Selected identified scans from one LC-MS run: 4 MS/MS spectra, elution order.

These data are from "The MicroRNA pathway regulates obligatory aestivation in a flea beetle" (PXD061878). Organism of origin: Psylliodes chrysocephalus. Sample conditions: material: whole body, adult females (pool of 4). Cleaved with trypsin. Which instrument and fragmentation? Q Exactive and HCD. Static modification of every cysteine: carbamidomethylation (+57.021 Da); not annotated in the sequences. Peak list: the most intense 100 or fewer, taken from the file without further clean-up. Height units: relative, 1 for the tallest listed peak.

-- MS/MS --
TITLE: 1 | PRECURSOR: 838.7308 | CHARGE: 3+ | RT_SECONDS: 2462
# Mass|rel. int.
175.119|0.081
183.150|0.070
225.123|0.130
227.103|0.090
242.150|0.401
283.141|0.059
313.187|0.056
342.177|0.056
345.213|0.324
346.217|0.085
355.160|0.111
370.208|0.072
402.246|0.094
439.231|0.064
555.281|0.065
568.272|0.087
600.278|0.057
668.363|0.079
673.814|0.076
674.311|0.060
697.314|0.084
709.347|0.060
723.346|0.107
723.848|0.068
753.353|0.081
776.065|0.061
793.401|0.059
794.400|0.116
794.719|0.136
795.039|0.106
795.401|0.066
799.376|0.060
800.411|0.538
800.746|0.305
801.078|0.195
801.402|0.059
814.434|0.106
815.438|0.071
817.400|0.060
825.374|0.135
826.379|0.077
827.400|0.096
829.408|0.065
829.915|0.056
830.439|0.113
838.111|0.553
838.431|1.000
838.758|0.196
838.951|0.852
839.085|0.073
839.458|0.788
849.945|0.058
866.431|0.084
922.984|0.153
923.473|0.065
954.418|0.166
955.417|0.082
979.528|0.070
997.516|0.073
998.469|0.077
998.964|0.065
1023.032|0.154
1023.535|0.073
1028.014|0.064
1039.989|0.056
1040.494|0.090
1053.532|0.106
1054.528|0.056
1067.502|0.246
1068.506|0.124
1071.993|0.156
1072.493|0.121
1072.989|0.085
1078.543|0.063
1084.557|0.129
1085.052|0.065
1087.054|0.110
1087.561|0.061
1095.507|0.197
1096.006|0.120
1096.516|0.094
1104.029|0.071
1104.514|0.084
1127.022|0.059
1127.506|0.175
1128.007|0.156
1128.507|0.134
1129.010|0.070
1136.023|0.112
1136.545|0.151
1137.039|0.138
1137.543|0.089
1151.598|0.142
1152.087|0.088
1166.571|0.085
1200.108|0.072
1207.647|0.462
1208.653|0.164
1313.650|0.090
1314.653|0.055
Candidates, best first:
1) LQQFFNHHM(+15.99)FVLEQEEYTR isolated at M+2 - confident
PTMs: oxidation on M9
Intensity explained: 27%
Fragment annotation: 175.119 = y1, 225.123 = b2-NH3, 242.150 = b2, 370.208 = b3, 439.231 = y3, 568.272 = y4, 600.278 = b9++, 673.814 = b10++, 674.311 = b10++ 13C, 697.314 = y5, 723.346 = b11++, 723.848 = b11++ 13C, 799.376 = y12++, 825.374 = y6, 826.379 = y6 13C, 954.418 = y7, 955.417 = y7 13C, 998.469 = y15++, 998.964 = y15++ 13C, 1039.989 = y16-CH4SO++, 1040.494 = y16-CH4SO++ 13C, 1067.502 = y8, 1068.506 = y8 13C, 1071.993 = y16++, 1072.493 = y16++ 13C, 1072.989 = y16++ 13C2, 1127.022 = y17-H2O++, 1127.506 = y17-NH3++, 1128.007 = y17-NH3++ 13C, 1128.507 = y17-NH3++ 13C2, 1129.010 = y17-NH3++ 13C3, 1136.023 = y17++, 1166.571 = y9, 1313.650 = y10, 1314.653 = y10 13C

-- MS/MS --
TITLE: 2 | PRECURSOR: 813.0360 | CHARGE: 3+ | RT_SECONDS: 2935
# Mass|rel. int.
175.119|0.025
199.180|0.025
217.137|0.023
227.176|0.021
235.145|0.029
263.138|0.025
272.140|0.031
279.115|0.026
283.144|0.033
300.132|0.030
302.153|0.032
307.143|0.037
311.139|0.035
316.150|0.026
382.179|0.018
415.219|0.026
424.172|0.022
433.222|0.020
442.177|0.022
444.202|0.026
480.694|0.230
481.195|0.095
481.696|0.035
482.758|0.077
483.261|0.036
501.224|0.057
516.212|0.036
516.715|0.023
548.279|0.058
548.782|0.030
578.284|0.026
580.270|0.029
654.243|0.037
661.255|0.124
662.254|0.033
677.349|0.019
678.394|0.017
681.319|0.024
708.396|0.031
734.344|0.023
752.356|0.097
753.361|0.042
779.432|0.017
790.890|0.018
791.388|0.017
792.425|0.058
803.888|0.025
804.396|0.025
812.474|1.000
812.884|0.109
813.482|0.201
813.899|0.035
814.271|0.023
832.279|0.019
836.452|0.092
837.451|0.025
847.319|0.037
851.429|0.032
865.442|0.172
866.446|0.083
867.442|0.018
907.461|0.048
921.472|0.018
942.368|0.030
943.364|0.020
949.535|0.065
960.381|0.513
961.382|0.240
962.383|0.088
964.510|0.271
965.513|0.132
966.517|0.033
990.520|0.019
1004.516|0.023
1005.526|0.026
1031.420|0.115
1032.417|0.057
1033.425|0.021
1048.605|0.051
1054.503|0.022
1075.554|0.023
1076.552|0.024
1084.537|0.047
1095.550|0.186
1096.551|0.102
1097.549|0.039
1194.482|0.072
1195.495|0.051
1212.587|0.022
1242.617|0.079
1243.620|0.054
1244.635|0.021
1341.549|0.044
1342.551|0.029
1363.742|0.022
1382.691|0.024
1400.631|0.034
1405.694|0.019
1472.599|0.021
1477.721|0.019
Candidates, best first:
1) IAEHETALVMFYAP(+15.99)WCGHCK isolated at M+1 - probable
PTMs: oxidation on P14
Intensity explained: 60%
Fragment annotation: 272.140 = int P(+15.99)W-CO, 279.115 = int MF, 283.144 = int FY-CO, 300.132 = int P(+15.99)W, 307.143 = y2, 311.139 = int FY, 382.179 = int FYA, 415.219 = int ETAL, 424.172 = y6++, 433.222 = b8++, 442.177 = int MFY, 444.202 = y3, 480.694 = y7++, 481.195 = y7++ 13C, 481.696 = y7++ 13C2, 482.758 = b9++, 483.261 = b9++ 13C, 501.224 = y4, 516.212 = y8++, 516.715 = y8++ 13C, 548.279 = b10++, 548.782 = b10++ 13C, 580.270 = b5, 654.243 = int P(+15.99)WCGH, 661.255 = y5, 662.254 = y5 13C, 681.319 = b6, 734.344 = b7-H2O, 752.356 = b7, 753.361 = b7 13C, 814.271 = int P(+15.99)WCGHC, 837.451 = a8, 865.442 = b8, 866.446 = b8 13C, 867.442 = b8 13C2, 960.381 = y7, 961.382 = y7 13C, 962.383 = y7 13C2, 964.510 = b9, 965.513 = b9 13C, 966.517 = b9 13C2, 1031.420 = y8, 1032.417 = y8 13C, 1033.425 = y8 13C2, 1095.550 = b10, 1096.551 = b10 13C, 1097.549 = b10 13C2, 1194.482 = y9, 1195.495 = y9 13C, 1242.617 = b11, 1243.620 = b11 13C, 1341.549 = y10, 1342.551 = y10 13C, 1472.599 = y11

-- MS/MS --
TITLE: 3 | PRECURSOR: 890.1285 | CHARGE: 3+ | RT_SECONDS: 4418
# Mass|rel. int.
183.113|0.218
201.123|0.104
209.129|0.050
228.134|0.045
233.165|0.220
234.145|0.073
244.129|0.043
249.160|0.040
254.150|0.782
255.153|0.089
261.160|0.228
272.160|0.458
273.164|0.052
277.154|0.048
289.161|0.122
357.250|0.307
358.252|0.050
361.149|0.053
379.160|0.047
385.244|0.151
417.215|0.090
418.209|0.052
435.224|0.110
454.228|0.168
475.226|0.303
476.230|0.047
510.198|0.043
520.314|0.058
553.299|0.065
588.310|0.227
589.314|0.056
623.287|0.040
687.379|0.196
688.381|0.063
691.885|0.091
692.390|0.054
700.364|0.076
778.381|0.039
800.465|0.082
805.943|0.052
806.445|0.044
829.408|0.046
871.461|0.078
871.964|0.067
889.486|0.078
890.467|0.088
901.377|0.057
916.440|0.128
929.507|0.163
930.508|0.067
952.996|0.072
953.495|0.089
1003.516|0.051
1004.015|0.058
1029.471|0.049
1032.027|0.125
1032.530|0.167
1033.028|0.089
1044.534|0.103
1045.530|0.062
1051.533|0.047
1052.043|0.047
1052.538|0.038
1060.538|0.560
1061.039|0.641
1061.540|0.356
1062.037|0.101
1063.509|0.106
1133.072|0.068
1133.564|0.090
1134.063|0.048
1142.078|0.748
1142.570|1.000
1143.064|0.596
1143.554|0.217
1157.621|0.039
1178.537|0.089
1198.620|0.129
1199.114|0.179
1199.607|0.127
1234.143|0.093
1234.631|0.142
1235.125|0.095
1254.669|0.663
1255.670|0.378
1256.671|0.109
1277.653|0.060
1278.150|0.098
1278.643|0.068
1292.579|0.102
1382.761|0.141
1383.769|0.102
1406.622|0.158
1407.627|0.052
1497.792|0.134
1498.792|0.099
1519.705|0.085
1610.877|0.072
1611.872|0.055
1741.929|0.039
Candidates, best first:
1) LSAIYGGTYMLDKPIDEIVLGEGGR isolated at M+1 - confident
PTMs: none
Intensity explained: 81%
Fragment annotation: 183.113 = b2-H2O, 201.123 = b2, 244.129 = int DK, 249.160 = int IY-CO, 254.150 = b3-H2O, 255.153 = b3-H2O 13C, 272.160 = b3, 273.164 = b3 13C, 277.154 = int IY, 289.161 = y3, 357.250 = a4, 358.252 = a4 13C, 379.160 = int YGGT, 385.244 = b4, 418.209 = y4, 435.224 = int SAIY, 475.226 = y5, 476.230 = y5 13C, 588.310 = y6, 589.314 = y6 13C, 687.379 = y7, 688.381 = y7 13C, 691.885 = y13++, 692.390 = y13++ 13C, 800.465 = y8, 805.943 = y15++, 806.445 = y15++ 13C, 871.461 = y16++, 871.964 = y16++ 13C, 929.507 = y9, 930.508 = y9 13C, 952.996 = y17++, 953.495 = y17++ 13C, 1003.516 = y18++, 1004.015 = y18++ 13C, 1032.027 = y19++, 1032.530 = y19++ 13C, 1033.028 = y19++ 13C2, 1044.534 = y10, 1045.530 = y10 13C, 1051.533 = y20-H2O++, 1052.043 = y20-H2O++ 13C, 1052.538 = y20-H2O++ 13C2, 1060.538 = y20++, 1061.039 = y20++ 13C, 1061.540 = y20++ 13C2, 1062.037 = y20++ 13C3, 1133.072 = y21-H2O++, 1133.564 = y21-H2O++ 13C, 1134.063 = y21-H2O++ 13C2, 1142.078 = y21++, 1142.570 = y21++ 13C, 1143.064 = y21++ 13C2, 1157.621 = y11, 1198.620 = y22++, 1199.114 = y22++ 13C, 1199.607 = y22++ 13C2, 1234.143 = y23++, 1254.669 = y12, 1255.670 = y12 13C, 1256.671 = y12 13C2, 1277.653 = y24++, 1278.150 = y24++ 13C, 1278.643 = y24++ 13C2, 1382.761 = y13, 1383.769 = y13 13C, 1497.792 = y14, 1498.792 = y14 13C, 1610.877 = y15, 1611.872 = y15 13C, 1741.929 = y16

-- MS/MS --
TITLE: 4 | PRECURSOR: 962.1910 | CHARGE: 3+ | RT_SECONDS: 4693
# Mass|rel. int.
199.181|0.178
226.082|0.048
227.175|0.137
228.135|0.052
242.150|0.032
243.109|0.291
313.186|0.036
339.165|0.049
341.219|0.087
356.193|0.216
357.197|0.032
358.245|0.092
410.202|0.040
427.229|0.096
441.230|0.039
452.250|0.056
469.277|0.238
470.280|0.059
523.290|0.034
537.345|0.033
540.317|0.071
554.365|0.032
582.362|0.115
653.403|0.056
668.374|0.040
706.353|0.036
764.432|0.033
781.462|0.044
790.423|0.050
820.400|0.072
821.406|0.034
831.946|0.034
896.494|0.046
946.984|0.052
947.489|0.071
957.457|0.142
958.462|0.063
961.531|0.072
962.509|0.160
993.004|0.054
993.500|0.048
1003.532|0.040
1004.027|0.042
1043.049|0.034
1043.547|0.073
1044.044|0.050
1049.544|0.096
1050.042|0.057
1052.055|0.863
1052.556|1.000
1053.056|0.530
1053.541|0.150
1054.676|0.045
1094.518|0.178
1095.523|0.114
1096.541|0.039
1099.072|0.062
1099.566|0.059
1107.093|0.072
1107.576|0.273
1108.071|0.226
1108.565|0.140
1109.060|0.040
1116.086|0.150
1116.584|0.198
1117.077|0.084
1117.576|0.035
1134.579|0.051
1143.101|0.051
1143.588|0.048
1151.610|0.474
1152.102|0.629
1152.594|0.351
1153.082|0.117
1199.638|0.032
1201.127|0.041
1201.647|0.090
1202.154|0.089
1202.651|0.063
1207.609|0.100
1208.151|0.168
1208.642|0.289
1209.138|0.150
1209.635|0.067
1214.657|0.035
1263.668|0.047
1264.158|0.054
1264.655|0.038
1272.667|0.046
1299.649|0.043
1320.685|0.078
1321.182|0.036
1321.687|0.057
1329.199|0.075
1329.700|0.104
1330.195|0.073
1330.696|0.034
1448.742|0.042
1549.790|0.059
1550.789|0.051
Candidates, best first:
1) IINQLAQPLTEITQLIHHNMSALER isolated at M+1 - confident
PTMs: none
Intensity explained: 77%
Fragment annotation: 199.181 = a2, 227.175 = b2, 228.135 = int IN, 242.150 = int QL, 243.109 = int NQ, 313.186 = int QLA, 341.219 = b3, 356.193 = int INQ, 357.197 = int INQ 13C, 427.229 = int NQLA, 452.250 = b4-NH3, 469.277 = b4, 470.280 = b4 13C, 554.365 = a5, 582.362 = b5, 653.403 = b6, 706.353 = y6, 764.432 = b7-NH3, 781.462 = b7, 820.400 = y7, 821.406 = y7 13C, 831.946 = y14++, 946.984 = y16++, 947.489 = y16++ 13C, 957.457 = y8, 958.462 = y8 13C, 1003.532 = y17++, 1004.027 = y17++ 13C, 1043.049 = y18-H2O++, 1043.547 = y18-NH3++, 1044.044 = y18-NH3++ 13C, 1052.055 = y18++, 1052.556 = y18++ 13C, 1053.056 = y18++ 13C2, 1094.518 = y9, 1095.523 = y9 13C, 1107.093 = y19-H2O++, 1107.576 = y19-NH3++, 1108.071 = y19-NH3++ 13C, 1108.565 = y19-NH3++ 13C2, 1109.060 = y19-NH3++ 13C3, 1116.086 = y19++, 1116.584 = y19++ 13C, 1117.077 = y19++ 13C2, 1117.576 = y19++ 13C3, 1143.101 = y20-NH3++, 1151.610 = y20++, 1152.102 = y20++ 13C, 1152.594 = y20++ 13C2, 1199.638 = y21-NH3++, 1207.609 = y10, 1208.151 = y21++, 1263.668 = y22-NH3++, 1320.685 = y11, 1321.687 = y11 13C, 1329.199 = y23++, 1329.700 = y23++ 13C, 1330.195 = y23++ 13C2, 1330.696 = y23++ 13C3, 1448.742 = y12, 1549.790 = y13, 1550.789 = y13 13C